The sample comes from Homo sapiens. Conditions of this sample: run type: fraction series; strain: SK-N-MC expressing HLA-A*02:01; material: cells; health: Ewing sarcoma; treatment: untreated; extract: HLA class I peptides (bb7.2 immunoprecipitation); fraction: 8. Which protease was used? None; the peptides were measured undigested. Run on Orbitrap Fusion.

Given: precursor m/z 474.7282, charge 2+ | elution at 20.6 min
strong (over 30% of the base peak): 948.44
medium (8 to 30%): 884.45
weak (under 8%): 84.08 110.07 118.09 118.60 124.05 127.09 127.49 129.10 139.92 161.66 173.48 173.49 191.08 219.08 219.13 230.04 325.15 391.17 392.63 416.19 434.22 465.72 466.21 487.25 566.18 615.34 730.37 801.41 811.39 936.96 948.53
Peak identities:
* 118.09 = y1
* 219.13 = y2
* 487.25 = y5
* 615.34 = y6
* 730.37 = y7
* 801.41 = y8
* 219.08 = b2
* 416.19 = b8^2
* 191.08 = a2
* 465.72 = parent-H2O^2
* 466.21 = parent-NH3^2
* 948.44 = parent
* 84.08 = imm(K-NH3)
Leading candidate: M(ox)ADKPGNTV
Reliability: high
Formula: C38H65N11O15S | Monoisotopic mass: 947.4382 Da | Precursor error: +3.8 ppm | Bonds covered: 6 of 8 | Organism: Homo sapiens | Residues whose order the peaks leave open: P5-N7